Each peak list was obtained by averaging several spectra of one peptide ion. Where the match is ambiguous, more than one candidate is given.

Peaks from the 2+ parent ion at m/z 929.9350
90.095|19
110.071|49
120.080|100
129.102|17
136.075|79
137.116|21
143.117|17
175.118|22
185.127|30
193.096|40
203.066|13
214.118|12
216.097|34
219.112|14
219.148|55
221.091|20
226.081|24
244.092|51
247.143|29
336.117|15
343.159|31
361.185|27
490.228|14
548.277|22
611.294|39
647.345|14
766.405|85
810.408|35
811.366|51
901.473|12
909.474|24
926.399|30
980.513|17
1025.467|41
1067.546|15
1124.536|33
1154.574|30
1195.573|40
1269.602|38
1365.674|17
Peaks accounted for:
- y1 +R(+10.01), 185.127
- y5, 611.294
- y7 +AE, 811.366
- y8 +D, 926.399
- y9 +V, 1025.467
- y10 +V, 1124.536
- y11 +A, 1195.573
- y13 +GL, 1365.674
- b2 +GY, 221.091
- b3 +D, 336.117
- a2, 193.096
- internal SAG, 216.097
- immonium H, 110.071
- immonium Y, 136.075
Candidates:
  GYDSAGLAVVDAEGHMTR(+10.01), 99%
Modified residues: a heavy SILAC label on R18
Calculated mass: 1857.8555 Da
Bonds covered: 10 of 17
Source protein: Glutamine--fructose-6-phosphate aminotransferase [isomerizing] (glmS, P17169)
Position in protein: 28-45
Taxon: Escherichia coli

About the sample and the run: Derived from Escherichia coli. Tandem mass spectra were obtained by HCD.